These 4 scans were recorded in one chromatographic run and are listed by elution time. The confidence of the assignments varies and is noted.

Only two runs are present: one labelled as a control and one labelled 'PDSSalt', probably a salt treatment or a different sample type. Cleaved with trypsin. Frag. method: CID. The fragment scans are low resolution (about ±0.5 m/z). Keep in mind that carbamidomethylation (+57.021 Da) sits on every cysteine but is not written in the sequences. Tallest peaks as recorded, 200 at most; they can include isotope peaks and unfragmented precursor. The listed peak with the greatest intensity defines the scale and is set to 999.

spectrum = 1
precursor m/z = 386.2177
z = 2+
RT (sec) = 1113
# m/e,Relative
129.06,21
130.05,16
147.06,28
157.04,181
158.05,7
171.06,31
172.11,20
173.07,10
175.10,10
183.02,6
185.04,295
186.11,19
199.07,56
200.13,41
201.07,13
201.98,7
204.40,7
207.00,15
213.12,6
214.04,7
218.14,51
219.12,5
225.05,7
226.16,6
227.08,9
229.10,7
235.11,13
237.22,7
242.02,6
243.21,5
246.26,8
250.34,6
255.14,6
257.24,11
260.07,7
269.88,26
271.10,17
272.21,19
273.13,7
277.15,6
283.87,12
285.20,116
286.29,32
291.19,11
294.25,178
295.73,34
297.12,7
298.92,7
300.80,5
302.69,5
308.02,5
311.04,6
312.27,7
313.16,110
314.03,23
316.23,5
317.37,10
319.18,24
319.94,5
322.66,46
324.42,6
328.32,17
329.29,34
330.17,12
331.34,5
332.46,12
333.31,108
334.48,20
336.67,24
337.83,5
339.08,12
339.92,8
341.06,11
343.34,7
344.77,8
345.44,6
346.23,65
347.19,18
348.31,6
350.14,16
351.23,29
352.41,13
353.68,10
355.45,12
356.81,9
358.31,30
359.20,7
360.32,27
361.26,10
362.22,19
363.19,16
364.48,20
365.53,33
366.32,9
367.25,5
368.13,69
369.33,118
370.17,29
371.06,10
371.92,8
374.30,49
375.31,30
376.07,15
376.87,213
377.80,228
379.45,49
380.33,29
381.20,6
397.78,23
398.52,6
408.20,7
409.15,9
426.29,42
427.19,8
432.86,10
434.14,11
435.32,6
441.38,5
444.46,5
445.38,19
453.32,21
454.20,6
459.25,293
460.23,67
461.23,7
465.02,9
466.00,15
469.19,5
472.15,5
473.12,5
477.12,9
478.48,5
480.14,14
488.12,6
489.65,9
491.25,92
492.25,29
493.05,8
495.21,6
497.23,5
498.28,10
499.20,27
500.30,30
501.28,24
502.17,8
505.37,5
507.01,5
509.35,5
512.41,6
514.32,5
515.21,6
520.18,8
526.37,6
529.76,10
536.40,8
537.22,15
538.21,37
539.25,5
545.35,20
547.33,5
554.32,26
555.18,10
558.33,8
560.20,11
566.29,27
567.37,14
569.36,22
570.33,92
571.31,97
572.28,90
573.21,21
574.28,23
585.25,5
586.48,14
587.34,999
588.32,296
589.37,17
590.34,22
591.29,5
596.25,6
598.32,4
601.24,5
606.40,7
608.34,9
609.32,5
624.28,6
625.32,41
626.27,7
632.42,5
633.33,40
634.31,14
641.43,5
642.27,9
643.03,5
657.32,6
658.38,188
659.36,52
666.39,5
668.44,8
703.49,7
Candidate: not identified
Observed mass: 770.421 Da

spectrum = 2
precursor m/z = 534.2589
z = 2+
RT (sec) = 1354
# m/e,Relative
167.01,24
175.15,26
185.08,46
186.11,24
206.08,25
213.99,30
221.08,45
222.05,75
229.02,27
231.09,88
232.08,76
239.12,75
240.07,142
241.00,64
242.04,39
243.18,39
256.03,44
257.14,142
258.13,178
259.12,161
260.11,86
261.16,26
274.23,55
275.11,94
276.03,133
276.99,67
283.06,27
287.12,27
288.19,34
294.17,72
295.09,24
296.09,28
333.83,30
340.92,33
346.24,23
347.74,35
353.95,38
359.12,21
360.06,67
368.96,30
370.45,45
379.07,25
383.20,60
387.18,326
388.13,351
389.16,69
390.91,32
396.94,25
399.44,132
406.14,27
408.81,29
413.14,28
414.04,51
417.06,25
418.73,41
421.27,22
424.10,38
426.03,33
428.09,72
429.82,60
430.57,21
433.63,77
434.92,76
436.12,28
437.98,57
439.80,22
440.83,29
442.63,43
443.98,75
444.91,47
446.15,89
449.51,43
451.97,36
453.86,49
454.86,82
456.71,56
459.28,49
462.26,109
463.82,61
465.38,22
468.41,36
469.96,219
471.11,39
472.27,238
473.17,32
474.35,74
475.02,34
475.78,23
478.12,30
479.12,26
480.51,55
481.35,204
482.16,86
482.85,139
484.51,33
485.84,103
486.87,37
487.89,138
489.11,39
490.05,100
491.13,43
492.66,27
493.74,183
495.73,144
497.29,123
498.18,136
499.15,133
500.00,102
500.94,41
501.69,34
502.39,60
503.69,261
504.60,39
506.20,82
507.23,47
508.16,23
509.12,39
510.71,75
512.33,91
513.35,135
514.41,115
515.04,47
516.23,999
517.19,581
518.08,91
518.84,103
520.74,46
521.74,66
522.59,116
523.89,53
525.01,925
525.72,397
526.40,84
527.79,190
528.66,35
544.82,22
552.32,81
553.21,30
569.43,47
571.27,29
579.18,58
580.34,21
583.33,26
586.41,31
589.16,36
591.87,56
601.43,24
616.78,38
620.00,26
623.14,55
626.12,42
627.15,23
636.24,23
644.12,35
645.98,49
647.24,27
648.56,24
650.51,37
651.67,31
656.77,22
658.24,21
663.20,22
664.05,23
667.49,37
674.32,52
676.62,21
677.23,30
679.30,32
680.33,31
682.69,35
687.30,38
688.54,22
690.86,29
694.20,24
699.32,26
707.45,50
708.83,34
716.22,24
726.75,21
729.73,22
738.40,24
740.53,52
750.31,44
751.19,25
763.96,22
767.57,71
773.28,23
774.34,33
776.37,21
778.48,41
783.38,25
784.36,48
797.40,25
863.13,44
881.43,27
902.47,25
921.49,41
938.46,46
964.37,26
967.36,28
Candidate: GENSGAYITR
Posterior probability: 0.70
Observed mass: 1066.503 Da
Fragment annotation:
- y1, 175.15
- y2-18, 258.13
- y2, 276.03
- b4, 388.13
- b6-18, 498.18
- b6, 516.23
- p-18^2+, 525.01
- y4, 552.32
- y4 13C, 553.21
- b7, 679.30

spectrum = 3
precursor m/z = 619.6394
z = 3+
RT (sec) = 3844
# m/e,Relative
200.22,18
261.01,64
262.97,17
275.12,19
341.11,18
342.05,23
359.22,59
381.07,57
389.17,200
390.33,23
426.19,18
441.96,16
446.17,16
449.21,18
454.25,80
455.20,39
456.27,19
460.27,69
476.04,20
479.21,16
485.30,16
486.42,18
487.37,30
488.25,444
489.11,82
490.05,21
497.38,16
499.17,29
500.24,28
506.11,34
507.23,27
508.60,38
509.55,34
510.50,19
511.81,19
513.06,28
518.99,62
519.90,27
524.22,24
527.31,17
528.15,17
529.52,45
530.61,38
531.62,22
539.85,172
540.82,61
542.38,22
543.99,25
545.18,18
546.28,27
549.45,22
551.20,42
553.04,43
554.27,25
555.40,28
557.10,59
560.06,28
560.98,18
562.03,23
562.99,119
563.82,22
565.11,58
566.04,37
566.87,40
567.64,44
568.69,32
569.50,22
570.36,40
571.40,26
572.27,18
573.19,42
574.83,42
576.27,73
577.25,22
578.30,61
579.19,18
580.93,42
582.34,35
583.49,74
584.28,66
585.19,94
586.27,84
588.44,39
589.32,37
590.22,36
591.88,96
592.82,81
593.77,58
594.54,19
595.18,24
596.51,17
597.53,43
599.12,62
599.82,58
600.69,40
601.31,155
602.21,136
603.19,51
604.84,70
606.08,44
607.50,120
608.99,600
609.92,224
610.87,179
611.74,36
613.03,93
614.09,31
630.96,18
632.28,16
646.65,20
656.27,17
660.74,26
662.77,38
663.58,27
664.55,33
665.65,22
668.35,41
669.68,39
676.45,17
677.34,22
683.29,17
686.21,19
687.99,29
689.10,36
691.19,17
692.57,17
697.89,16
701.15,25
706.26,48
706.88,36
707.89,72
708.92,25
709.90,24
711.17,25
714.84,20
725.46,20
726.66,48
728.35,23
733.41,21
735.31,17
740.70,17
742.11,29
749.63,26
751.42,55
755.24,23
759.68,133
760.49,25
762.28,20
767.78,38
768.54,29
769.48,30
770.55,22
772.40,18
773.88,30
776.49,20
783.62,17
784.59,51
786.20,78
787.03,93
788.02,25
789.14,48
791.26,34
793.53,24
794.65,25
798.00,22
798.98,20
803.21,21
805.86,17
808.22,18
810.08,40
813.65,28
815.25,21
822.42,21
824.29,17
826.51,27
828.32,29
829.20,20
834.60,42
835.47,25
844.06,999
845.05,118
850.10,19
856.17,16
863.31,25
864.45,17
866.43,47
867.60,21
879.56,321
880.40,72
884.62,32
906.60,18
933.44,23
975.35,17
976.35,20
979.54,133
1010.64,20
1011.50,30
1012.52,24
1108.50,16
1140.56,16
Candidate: VADCSALEELTVDLGHK
Posterior probability: 0.98
Mass error: -1.2 ppm | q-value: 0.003 | Observed mass: 1855.896 Da
Fragment annotation:
- y4, 454.25
- b9^2+, 488.25
- y15^3+, 562.99
- y6, 668.35
- y7, 769.48
- y15^2+, 844.06
- y16^2+, 879.56
- y9, 1011.50
- y9 13C, 1012.52

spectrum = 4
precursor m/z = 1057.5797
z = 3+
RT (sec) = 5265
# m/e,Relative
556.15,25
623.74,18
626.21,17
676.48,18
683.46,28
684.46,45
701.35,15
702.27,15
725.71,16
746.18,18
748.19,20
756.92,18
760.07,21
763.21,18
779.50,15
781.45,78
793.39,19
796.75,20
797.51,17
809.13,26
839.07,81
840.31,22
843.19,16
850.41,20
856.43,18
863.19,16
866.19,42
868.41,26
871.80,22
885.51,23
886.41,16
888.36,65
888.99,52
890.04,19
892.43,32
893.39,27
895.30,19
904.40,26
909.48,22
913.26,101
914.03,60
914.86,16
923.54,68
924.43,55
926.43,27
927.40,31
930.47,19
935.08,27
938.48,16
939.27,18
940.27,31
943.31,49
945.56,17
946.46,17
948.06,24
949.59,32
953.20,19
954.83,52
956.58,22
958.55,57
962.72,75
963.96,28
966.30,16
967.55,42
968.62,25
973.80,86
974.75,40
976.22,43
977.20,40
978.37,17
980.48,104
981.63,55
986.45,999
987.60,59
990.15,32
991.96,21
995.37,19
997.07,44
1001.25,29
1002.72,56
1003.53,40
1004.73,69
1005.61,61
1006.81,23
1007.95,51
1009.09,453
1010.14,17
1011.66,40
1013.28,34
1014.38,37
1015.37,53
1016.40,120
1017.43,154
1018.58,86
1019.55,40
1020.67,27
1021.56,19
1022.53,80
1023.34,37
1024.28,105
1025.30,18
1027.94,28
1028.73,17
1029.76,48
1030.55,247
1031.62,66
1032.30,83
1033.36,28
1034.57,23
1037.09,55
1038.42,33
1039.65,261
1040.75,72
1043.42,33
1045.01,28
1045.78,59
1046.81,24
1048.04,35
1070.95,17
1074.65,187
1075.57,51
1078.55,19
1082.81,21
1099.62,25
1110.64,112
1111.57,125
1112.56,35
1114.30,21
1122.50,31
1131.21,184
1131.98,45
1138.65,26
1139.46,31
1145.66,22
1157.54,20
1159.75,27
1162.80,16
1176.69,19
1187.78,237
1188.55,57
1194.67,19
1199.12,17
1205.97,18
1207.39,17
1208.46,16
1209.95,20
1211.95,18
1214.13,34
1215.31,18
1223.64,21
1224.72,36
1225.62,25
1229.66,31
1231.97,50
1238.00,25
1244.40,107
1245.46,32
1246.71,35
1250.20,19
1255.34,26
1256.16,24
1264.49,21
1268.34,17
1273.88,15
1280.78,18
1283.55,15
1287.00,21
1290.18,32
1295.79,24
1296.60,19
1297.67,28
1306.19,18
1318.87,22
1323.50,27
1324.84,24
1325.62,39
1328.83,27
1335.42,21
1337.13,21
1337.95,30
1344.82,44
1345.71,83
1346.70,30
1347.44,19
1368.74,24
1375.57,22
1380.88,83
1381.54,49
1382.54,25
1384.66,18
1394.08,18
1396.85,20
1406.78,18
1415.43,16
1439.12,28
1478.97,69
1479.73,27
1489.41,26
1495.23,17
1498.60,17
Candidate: LTPVSWLLLDSVAVDGHPNQTPIVLAATSR
Posterior probability: 0.90
Mass error: +1.2 ppm | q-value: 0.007 | Observed mass: 3169.717 Da
Fragment annotation:
- y16^2+, 839.07
- y19^2+, 973.80
- y28^3+, 986.45
- y20^2+, 1017.43
- y21^2+, 1074.65
- a10, 1110.64
- y22^2+, 1131.21
- y23^2+, 1187.78
- y24^2+, 1244.40
- y26^2+, 1380.88